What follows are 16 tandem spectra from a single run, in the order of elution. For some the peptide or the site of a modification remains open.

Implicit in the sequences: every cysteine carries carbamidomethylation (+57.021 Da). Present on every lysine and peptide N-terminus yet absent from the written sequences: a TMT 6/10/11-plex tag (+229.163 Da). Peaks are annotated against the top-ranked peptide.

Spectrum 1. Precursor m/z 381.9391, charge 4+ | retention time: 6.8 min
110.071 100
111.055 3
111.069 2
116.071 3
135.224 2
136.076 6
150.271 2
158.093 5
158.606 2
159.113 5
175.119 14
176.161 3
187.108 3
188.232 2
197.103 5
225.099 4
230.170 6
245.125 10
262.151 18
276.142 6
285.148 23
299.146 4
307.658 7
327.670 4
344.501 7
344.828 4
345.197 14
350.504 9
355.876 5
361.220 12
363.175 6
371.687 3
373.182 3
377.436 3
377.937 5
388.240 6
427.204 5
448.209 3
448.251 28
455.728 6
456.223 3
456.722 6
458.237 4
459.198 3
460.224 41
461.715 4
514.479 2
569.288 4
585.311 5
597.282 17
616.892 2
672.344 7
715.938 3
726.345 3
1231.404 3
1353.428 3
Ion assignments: 110.071 is H immonium; 158.093 is y1-NH3; 159.113 is internal-SV-CO; 175.119 is y1; 187.108 is internal-SV; 197.103 is internal-SH-CO; 225.099 is internal-SH; 230.170 is intact tag; 245.125 is y2-NH3; 262.151 is y2; 299.146 is b3^2+; 327.670 is y6-H2O^2+; 345.197 is b1; 361.220 is y3; 363.175 is b4^2+; 377.436 is p-H2O^4+; 427.204 is b5^2+; 448.251 is y4; 455.728 is y8-H2O^2+; 456.223 is y8-NH3^2+; 460.224 is b2; 461.715 is b6-H2O^2+; 569.288 is a3; 585.311 is y5; 597.282 is b3; 672.344 is y6
Top hit: DDHQQSHSVSR
ID confidence: 99%
Share of listed intensity explained: 71%
Bonds covered: 10 of 10
Protein's organism: Mus musculus

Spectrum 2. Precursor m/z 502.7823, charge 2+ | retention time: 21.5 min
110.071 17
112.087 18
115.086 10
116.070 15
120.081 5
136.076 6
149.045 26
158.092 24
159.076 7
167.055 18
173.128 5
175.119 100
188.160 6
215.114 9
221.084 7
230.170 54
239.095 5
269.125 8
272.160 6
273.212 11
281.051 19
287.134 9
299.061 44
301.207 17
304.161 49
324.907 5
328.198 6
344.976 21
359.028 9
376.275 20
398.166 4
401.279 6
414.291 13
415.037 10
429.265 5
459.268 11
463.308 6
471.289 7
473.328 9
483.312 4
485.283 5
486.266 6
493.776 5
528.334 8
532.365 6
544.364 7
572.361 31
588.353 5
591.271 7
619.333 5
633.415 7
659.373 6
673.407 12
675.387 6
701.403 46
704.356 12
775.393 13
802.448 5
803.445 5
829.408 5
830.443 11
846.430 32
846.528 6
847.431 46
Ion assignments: 112.087 is R-NH3 immonium; 158.092 is y1-NH3; 175.119 is y1; 230.170 is intact tag; 272.160 is internal-LSA; 273.212 is a1; 287.134 is y2-NH3; 301.207 is b1; 304.161 is y2; 414.291 is b2; 473.328 is a3; 483.312 is b3-H2O; 493.776 is p-H2O^2+; 544.364 is a4; 572.361 is b4; 591.271 is y5; 673.407 is a5; 701.403 is b5; 704.356 is y6; 802.448 is a6; 830.443 is b6
Top hit: ALSAEER
ID confidence: 90%
Share of listed intensity explained: 48%
Bonds covered: 5 of 6

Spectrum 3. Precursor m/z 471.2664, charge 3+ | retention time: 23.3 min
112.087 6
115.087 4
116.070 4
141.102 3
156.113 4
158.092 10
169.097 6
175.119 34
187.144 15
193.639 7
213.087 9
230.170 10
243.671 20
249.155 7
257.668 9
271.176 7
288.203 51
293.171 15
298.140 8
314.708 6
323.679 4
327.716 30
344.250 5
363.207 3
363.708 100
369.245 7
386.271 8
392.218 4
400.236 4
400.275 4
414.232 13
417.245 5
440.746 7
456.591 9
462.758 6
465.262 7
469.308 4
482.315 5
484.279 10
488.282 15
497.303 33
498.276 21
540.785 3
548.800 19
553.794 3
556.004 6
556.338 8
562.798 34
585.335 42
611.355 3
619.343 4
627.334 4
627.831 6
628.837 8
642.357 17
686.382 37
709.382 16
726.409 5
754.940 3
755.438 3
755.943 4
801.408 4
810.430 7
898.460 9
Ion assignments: 112.087 is R-NH3 immonium; 141.102 is internal-PA-CO; 158.092 is y1-NH3; 169.097 is internal-PA; 175.119 is y1; 193.639 is b1^2+; 213.087 is internal-PD; 230.170 is intact tag; 249.155 is b2-NH3^2+; 257.668 is b2^2+; 271.176 is y2-NH3; 288.203 is y2; 293.171 is y5^2+; 298.140 is internal-PAE; 363.708 is b4^2+; 386.271 is b1; 414.232 is b5^2+; 417.245 is y3; 462.758 is b6^2+; 465.262 is p-H2O^3+; 488.282 is y4; 497.303 is b2-NH3; 498.276 is b7^2+; 553.794 is b8-H2O^2+; 562.798 is b8^2+; 585.335 is y5; 619.343 is b9^2+; 686.382 is y6; 709.382 is b4-NH3; 726.409 is b4; 801.408 is y7; 810.430 is b5-NH3; 898.460 is y8
Top hit: RQPDTPAELR
ID confidence: 99%
Share of listed intensity explained: 70%
Bonds covered: 9 of 9
Protein's organism: Mus musculus

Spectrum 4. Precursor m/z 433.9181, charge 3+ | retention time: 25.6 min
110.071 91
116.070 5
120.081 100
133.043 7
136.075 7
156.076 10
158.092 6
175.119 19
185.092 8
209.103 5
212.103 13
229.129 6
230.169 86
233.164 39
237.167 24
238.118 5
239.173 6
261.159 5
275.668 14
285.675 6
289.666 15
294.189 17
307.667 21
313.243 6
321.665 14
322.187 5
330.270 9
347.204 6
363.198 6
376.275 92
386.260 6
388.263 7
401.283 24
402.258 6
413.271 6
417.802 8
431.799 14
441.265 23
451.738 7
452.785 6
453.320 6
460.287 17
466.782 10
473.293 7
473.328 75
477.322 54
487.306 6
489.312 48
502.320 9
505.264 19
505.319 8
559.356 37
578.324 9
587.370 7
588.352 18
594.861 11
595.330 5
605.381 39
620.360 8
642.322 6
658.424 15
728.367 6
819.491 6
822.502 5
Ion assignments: 110.071 is H immonium; 158.092 is y1-NH3; 175.119 is y1; 229.129 is y2-NH3; 230.169 is intact tag; 321.665 is b4^2+; 347.204 is y3; 441.265 is b3-CH4SO; 460.287 is y4; 505.264 is b3; 559.356 is y5; 578.324 is b4-CH4SO; 642.322 is b4; 658.424 is y6
Top hit: M[+15.9949]GAHVVLTAR
ID confidence: 99%
Share of listed intensity explained: 30%
Bonds covered: 6 of 9
Protein's organism: Mus musculus

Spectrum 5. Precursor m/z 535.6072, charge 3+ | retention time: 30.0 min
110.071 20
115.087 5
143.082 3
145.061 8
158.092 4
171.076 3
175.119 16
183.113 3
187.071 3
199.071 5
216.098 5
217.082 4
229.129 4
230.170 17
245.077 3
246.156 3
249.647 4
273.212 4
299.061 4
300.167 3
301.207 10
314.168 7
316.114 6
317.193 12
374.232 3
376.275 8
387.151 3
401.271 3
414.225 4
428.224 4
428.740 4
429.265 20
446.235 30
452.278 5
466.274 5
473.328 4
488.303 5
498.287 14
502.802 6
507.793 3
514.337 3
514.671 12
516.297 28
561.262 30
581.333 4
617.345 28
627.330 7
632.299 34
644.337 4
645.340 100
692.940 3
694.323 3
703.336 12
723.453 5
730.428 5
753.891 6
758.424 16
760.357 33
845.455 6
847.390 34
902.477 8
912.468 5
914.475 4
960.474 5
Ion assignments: 115.087 is internal-AA-CO; 143.082 is internal-AA; 145.061 is internal-SG; 158.092 is y1-NH3; 175.119 is y1; 187.071 is internal-AD; 199.071 is internal-SE-H2O; 216.098 is internal-QS; 217.082 is internal-SE; 229.129 is y2-NH3; 230.170 is intact tag; 245.077 is internal-DE; 246.156 is y2; 273.212 is a1; 300.167 is y3-NH3; 301.207 is b1; 316.114 is internal-ADE; 317.193 is y3; 387.151 is internal-AADE; 401.271 is a2; 428.224 is y4-H2O; 429.265 is b2; 446.235 is y4; 488.303 is a3; 498.287 is b3-H2O; 516.297 is b3; 561.262 is y5; 617.345 is a4; 627.330 is b4-H2O; 632.299 is y6; 645.340 is b4; 703.336 is y7; 730.428 is a5; 758.424 is b5; 760.357 is y8; 845.455 is b6; 847.390 is y9; 902.477 is b7; 960.474 is y10
Top hit: AQSELSGAADEAAR
ID confidence: 99%
Share of listed intensity explained: 80%
Bonds covered: 13 of 13
Protein's organism: Mus musculus

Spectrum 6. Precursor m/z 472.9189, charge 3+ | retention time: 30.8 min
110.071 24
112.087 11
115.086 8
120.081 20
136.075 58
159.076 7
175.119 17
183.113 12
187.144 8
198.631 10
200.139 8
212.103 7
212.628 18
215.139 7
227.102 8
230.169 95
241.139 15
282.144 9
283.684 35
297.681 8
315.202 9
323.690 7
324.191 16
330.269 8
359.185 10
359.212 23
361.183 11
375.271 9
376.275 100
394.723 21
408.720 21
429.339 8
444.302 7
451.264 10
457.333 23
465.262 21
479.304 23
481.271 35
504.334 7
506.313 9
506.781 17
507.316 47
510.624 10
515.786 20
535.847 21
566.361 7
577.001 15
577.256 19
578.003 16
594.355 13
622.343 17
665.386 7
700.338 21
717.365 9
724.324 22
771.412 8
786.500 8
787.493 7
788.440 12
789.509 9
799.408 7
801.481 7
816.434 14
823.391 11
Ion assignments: 110.071 is H immonium; 112.087 is R-NH3 immonium; 120.081 is F immonium; 175.119 is y1; 212.628 is b2^2+; 230.169 is intact tag; 241.139 is b3^2+; 297.681 is b4^2+; 361.183 is y3; 481.271 is b3; 566.361 is a4; 577.256 is y5; 594.355 is b4; 724.324 is y6; 823.391 is y7
Top hit: GHGIVFSEGER
ID confidence: 99%
Share of listed intensity explained: 30%
Bonds covered: 7 of 10
Protein's organism: Mus musculus

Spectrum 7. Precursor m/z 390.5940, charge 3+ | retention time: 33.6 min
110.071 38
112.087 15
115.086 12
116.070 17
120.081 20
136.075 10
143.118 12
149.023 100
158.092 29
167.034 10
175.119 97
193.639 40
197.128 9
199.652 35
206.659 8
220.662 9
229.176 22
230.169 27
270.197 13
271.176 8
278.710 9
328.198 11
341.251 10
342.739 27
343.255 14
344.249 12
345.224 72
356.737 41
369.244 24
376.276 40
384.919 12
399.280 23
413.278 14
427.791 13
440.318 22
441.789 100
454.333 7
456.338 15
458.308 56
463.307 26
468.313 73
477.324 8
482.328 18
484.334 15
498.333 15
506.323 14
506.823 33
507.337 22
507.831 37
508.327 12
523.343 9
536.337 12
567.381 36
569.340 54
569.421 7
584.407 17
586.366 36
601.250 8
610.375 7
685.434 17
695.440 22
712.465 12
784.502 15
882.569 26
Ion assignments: 112.087 is R-NH3 immonium; 158.092 is y1-NH3; 175.119 is y1; 193.639 is b1^2+; 230.169 is intact tag; 271.176 is y2-NH3; 328.198 is y3-NH3; 345.224 is y3; 356.737 is b4^2+; 384.919 is p-NH3^3+; 413.278 is b5^2+; 441.789 is b6^2+; 458.308 is y4; 468.313 is b2-NH3; 498.333 is b7^2+; 567.381 is b3-NH3; 569.340 is y5-NH3; 584.407 is b3; 586.366 is y5; 685.434 is y6; 695.440 is b4-NH3; 712.465 is b4; 784.502 is y7; 882.569 is b6
Top hit: RVVQIGIR
ID confidence: 99%
Share of listed intensity explained: 53%
Bonds covered: 7 of 7
Protein's organism: Mus musculus

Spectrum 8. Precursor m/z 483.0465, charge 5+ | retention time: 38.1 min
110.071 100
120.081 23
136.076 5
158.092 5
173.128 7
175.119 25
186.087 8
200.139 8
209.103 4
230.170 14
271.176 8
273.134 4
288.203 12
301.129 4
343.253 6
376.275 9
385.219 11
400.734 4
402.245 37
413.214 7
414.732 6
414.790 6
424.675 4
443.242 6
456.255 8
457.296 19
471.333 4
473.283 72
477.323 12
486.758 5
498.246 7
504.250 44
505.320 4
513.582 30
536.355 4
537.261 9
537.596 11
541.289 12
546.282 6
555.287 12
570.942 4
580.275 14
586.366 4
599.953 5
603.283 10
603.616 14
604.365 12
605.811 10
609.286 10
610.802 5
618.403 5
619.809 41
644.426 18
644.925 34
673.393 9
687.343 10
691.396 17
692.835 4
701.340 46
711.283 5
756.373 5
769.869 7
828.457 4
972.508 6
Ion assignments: 110.071 is H immonium; 120.081 is F immonium; 136.076 is Y immonium; 158.092 is y1-NH3; 175.119 is y1; 186.087 is internal-AN; 209.103 is internal-HA; 230.170 is intact tag; 271.176 is y2-NH3; 273.134 is internal-YH-CO; 288.203 is y2; 301.129 is internal-YH; 343.253 is b1; 385.219 is y3-NH3; 402.245 is y3; 414.732 is b5^2+; 443.242 is b6^2+; 456.255 is y4-NH3; 457.296 is b2; 473.283 is y4; 486.758 is b7^2+; 513.582 is b11^3+; 537.261 is b12^3+; 537.596 is b12^3+ iso1; 546.282 is b8-H2O^2+; 555.287 is b8^2+; 580.275 is b13^3+; 586.366 is y5; 603.283 is y16^3+; 603.616 is y16^3+ iso1; 604.365 is b3; 609.286 is b14^3+; 610.802 is b9-H2O^2+; 619.809 is b9^2+; 673.393 is y6; 691.396 is b4; 701.340 is b10^2+; 769.869 is b11^2+; 828.457 is b5; 972.508 is b7
Top hit: LNFSHGSHEYHAESIANIR
ID confidence: 99%
Share of listed intensity explained: 74%
Bonds covered: 18 of 18
Protein's organism: Mus musculus

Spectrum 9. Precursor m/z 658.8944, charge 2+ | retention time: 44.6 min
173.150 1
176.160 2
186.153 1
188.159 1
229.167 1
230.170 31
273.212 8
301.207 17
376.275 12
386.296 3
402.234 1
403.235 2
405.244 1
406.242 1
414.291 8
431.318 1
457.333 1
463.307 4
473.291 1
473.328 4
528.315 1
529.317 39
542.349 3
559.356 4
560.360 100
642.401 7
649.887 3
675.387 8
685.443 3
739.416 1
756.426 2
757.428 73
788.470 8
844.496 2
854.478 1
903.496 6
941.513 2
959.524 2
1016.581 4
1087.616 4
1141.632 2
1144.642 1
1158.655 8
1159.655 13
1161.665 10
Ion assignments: 230.170 is intact tag; 273.212 is a1; 301.207 is b1; 376.275 is y1; 386.296 is a2; 414.291 is b2; 463.307 is y2; 529.317 is b3; 542.349 is y3-H2O; 560.360 is y3; 642.401 is b4; 649.887 is p-H2O^2+; 675.387 is y4; 739.416 is b5-H2O; 757.428 is b5; 788.470 is y5; 854.478 is b6; 903.496 is y6; 941.513 is b7; 1016.581 is y7
Top hit: ALDLDPSK
ID confidence: 99%
Share of listed intensity explained: 82%
Bonds covered: 7 of 7
Protein's organism: Mus musculus

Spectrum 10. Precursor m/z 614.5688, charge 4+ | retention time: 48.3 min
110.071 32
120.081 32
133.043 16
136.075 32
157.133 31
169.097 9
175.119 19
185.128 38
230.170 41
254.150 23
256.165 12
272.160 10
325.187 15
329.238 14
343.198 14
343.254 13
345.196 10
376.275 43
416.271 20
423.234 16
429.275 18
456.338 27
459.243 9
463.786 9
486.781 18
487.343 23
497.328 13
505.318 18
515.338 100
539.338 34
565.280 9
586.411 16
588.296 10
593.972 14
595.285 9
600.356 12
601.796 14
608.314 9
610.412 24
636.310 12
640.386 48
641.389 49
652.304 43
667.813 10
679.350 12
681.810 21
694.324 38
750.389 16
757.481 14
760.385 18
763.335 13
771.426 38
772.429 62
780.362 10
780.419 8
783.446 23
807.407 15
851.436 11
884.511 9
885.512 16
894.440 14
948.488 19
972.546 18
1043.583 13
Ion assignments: 133.043 is C(cam) immonium; 136.075 is Y immonium; 230.170 is intact tag; 343.254 is b1; 376.275 is y1; 505.318 is y2; 601.796 is b9^2+; 681.810 is b10^2+
Top hit: LRGEDGESECVINYVEK
ID confidence: 90%
Share of listed intensity explained: 14%
Bonds covered: 5 of 16
Protein's organism: Mus musculus

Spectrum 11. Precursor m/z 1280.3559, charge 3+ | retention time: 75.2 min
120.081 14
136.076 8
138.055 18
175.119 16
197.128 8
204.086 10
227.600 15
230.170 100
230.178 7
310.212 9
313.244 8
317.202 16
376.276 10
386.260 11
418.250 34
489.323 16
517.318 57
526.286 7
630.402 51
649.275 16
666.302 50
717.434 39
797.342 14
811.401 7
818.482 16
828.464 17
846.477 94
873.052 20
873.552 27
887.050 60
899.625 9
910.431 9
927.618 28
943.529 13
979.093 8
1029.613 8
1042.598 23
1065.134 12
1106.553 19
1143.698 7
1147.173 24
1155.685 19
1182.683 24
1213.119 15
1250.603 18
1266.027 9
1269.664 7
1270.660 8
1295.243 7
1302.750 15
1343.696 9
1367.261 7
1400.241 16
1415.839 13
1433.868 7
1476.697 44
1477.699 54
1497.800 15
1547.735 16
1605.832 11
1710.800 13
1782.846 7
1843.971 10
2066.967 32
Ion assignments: 120.081 is F immonium; 136.076 is Y immonium; 175.119 is y1; 197.128 is internal-PV; 230.170 is intact tag; 310.212 is internal-PVL; 317.202 is b1; 418.250 is b2; 489.323 is a3; 517.318 is b3; 630.402 is b4; 649.275 is y5-NH3; 666.302 is y5; 717.434 is b5; 797.342 is y6; 818.482 is a6; 828.464 is b6-H2O; 846.477 is b6; 887.050 is b12^2+; 910.431 is y7; 927.618 is internal-PVLFLK; 943.529 is b7; 979.093 is b14^2+; 1029.613 is b15^2+; 1042.598 is b8; 1065.134 is b16^2+; 1106.553 is y9; 1155.685 is b9; 1250.603 is y11; 1295.243 is b20^2+; 1302.750 is b10; 1367.261 is b22^2+; 1415.839 is b11; 1476.697 is y13; 1477.699 is y13 iso1; 1547.735 is y14; 1710.800 is y15; 2066.967 is y19
Top hit: STVLSEPVLFLKPSTAYAPEGSPVLMPAYCR
ID confidence: 99%
Share of listed intensity explained: 76%
Bonds covered: 23 of 30
Protein's organism: Mus musculus

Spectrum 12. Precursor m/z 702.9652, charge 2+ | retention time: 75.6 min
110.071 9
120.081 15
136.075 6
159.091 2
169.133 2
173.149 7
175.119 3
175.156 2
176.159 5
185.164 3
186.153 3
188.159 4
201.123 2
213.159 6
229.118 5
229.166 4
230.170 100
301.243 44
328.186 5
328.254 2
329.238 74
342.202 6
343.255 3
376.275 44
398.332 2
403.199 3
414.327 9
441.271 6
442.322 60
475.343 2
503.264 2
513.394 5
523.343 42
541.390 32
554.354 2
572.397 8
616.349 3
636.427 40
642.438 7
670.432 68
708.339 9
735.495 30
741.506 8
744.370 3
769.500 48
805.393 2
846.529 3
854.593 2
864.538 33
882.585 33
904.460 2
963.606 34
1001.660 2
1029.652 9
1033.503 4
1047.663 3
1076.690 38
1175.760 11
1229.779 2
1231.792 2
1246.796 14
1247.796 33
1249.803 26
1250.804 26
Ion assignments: 120.081 is F immonium; 185.164 is internal-IV-CO; 201.123 is internal-VE-CO; 213.159 is internal-IV; 229.118 is internal-VE; 230.170 is intact tag; 301.243 is a1; 328.186 is internal-VEV; 329.238 is b1; 342.202 is internal-IVE; 376.275 is y1; 414.327 is a2; 441.271 is internal-IVEV; 442.322 is b2; 513.394 is a3; 523.343 is y2; 541.390 is b3; 636.427 is y3; 642.438 is a4; 670.432 is b4; 735.495 is y4; 741.506 is a5; 769.500 is b5; 846.529 is y5-H2O; 854.593 is a6; 864.538 is y5; 882.585 is b6; 963.606 is y6; 1001.660 is a7; 1029.652 is b7; 1076.690 is y7
Top hit: VIVEVLFK
ID confidence: 99%
Share of listed intensity explained: 79%
Bonds covered: 7 of 7
Protein's organism: Mus musculus

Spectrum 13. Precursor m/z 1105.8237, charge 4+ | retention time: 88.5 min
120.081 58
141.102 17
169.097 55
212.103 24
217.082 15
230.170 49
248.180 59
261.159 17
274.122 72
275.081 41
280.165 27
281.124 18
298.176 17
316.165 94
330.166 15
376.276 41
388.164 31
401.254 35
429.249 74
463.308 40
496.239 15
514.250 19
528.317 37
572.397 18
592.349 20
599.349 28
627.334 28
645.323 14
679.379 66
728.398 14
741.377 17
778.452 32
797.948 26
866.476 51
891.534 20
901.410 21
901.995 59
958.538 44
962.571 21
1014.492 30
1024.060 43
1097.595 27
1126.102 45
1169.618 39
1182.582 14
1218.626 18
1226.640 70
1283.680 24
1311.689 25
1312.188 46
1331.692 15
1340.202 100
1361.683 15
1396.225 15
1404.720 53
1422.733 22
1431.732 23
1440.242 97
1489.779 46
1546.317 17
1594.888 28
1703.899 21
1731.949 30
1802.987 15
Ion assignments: 120.081 is F immonium; 230.170 is intact tag; 280.165 is internal-PSL-H2O; 298.176 is internal-PSL; 316.165 is internal-PAF; 330.166 is internal-LSE; 376.276 is y1; 429.249 is internal-LPAF; 463.308 is y2; 514.250 is internal-PSLSE; 528.317 is internal-PAFLV; 592.349 is y3; 627.334 is internal-PSLSEL; 679.379 is y4; 778.452 is y5; 891.534 is y6; 962.571 is y7; 1226.640 is b9-NH3; 1422.733 is y26-H2O^2+; 1431.732 is y26^2+
Top hit: LCNPSLSELPAFLVAEGGLNSGFMIAHCTAAALVSESK
ID confidence: 90%
Share of listed intensity explained: 35%
Bonds covered: 8 of 37
Protein's organism: Mus musculus

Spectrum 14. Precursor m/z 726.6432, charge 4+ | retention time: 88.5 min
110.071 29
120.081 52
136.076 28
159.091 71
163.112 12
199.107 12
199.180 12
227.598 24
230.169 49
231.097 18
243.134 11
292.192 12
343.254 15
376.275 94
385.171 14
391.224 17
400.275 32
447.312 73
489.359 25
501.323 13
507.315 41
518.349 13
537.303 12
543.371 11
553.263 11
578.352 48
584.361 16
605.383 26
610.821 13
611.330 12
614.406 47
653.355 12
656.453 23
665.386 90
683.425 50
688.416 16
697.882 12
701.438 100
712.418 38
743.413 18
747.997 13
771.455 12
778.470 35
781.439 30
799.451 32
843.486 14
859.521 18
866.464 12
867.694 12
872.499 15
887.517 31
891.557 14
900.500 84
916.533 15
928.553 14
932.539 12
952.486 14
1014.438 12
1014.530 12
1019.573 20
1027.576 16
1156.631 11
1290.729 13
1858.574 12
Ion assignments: 110.071 is H immonium; 159.091 is W immonium; 230.169 is intact tag; 376.275 is y1; 400.275 is b2; 447.312 is y2; 501.323 is b3; 518.349 is y3; 605.383 is y4; 610.821 is y9^2+; 614.406 is b4; 683.425 is b5-H2O; 688.416 is y5-CH4SO; 701.438 is b5; 859.521 is a6; 866.464 is y14^2+; 887.517 is b6; 932.539 is y7-CH4SO; 952.486 is y16^2+; 1019.573 is y8-CH4SO; 1156.631 is y9-CH4SO
Top hit: GLTLSWIGDGNNILHSIMM[+15.9949]SAAK
ID confidence: 55%
Alternative assignments: GLTLSWIGDGNNILHSIM[+15.9949]MSAAK (confidence 45%)
The doubt is over which residue is modified.
Protein's organism: Mus musculus

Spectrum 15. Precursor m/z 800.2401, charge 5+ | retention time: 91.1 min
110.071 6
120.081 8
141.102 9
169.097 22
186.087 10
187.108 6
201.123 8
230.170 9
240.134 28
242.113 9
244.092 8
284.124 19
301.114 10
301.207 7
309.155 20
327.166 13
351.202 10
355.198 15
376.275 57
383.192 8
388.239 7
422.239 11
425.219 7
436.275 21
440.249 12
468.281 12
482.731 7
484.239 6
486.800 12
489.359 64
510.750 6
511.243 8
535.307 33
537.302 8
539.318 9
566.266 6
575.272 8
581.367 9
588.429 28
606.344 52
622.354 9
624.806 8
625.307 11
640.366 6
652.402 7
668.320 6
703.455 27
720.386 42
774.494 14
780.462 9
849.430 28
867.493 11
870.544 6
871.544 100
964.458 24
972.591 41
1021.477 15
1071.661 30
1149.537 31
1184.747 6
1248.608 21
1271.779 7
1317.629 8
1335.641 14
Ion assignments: 120.081 is F immonium; 141.102 is internal-PA-CO; 169.097 is internal-PA; 186.087 is internal-AN; 187.108 is internal-VS; 201.123 is internal-SL; 230.170 is intact tag; 240.134 is internal-PAA; 242.113 is internal-SPG; 244.092 is internal-NE; 284.124 is internal-PAD; 301.114 is internal-DGQ; 301.207 is b1; 327.166 is internal-PAAS; 355.198 is internal-PGSL; 376.275 is y1; 383.192 is internal-PADV; 388.239 is b2; 436.275 is y6^2+; 440.249 is internal-PAASL; 468.281 is internal-PGSLL; 486.800 is y7^2+; 489.359 is y2; 535.307 is b3; 539.318 is internal-PAASLV; 581.367 is internal-PGSLLL; 588.429 is y3; 606.344 is b4; 703.455 is y4; 720.386 is b5; 774.494 is y5; 849.430 is b6; 871.544 is y6; 964.458 is b7; 972.591 is y7; 1021.477 is b8; 1071.661 is y8; 1149.537 is b9; 1184.747 is y9; 1248.608 is b10; 1271.779 is y10; 1317.629 is b11-H2O; 1335.641 is b11
Top hit: ASFANEDGQVSPGSLLLAGAIAGMPAASLVTPADVIK
ID confidence: 99%
Share of listed intensity explained: 84%
Bonds covered: 21 of 36
Protein's organism: Mus musculus

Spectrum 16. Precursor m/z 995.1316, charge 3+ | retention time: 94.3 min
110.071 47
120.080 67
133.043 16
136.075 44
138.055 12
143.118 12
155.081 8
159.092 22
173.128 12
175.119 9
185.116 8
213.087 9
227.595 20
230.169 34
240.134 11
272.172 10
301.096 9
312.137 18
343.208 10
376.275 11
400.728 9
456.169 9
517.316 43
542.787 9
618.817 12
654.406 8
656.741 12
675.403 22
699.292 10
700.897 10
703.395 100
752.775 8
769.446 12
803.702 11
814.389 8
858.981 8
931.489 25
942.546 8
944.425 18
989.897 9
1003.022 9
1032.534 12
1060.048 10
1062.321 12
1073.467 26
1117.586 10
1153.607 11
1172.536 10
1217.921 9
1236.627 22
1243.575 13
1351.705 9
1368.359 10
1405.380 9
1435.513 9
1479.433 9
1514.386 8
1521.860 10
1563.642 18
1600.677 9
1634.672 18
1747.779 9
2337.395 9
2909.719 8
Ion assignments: 110.071 is H immonium; 120.080 is F immonium; 133.043 is C(cam) immonium; 159.092 is W immonium; 175.119 is y1; 230.169 is intact tag; 240.134 is internal-AAP; 272.172 is y2; 343.208 is y3; 517.316 is b3; 675.403 is a4; 703.395 is b4; 931.489 is b6; 944.425 is y8; 1032.534 is b7; 1073.467 is y9; 1172.536 is y10; 1236.627 is b9; 1243.575 is y11; 1563.642 is y13; 1634.672 is y14
Top hit: SSLWPMTFGLACCAVEMMHMAAPR
ID confidence: 99%
Share of listed intensity explained: 54%
Bonds covered: 14 of 23
Protein's organism: Mus musculus

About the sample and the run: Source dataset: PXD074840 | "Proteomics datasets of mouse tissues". The biological material was derived from Mus musculus. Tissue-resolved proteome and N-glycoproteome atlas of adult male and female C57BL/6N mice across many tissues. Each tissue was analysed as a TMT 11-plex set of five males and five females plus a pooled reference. Recorded for this sample: strain: C57BL/6N; sex: male and female mixed in TMT set. Protease for the digest: trypsin. Setup: Orbitrap Exploris 240, HCD.